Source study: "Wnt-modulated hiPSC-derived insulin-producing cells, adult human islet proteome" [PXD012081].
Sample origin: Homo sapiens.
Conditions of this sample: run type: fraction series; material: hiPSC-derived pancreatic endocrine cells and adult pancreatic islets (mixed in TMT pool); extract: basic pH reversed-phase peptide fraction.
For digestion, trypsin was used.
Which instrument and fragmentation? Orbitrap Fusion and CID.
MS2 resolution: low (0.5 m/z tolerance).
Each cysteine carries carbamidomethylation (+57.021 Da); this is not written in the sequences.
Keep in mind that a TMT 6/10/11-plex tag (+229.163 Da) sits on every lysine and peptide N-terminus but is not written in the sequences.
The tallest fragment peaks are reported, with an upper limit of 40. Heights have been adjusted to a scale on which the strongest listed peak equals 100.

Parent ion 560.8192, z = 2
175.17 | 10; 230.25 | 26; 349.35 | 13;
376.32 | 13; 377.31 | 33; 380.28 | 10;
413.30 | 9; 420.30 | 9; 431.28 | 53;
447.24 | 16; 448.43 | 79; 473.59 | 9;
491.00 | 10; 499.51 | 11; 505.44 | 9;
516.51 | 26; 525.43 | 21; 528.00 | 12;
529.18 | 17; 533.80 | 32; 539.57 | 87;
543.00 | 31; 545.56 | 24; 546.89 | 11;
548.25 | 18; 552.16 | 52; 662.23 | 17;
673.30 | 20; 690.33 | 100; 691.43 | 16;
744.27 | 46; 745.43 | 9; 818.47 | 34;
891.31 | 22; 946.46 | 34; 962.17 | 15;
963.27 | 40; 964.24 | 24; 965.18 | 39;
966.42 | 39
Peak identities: 690.33 is b4, 448.43 is b2, 431.28 is y3, 552.16 is p-H2O(2+), 744.27 is y6, 818.47 is b5, 946.46 is b6, 377.31 is b1, 673.30 is y5, 691.43 is b4 M+1, 349.35 is a1, 175.17 is y1, 745.43 is y6 M+1, 413.30 is y3-H2O, 420.30 is a2
Match: FALEQQR
Estimated probability: 95%
Alternatives: nothing close
Modifications: only the fixed ones | Theoretical neutral mass: 1119.6239 Da | Error: -0.1 ppm | Intensity explained: 47% | Cleavages seen: 5 of 6 | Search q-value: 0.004 | Protein: Nucleolar protein 14 (NOP14, P78316) | Location: 105-111 | Taxon: Homo sapiens | Neutral mass: 1119.624 Da | Residues the ladder does not order: L3-E4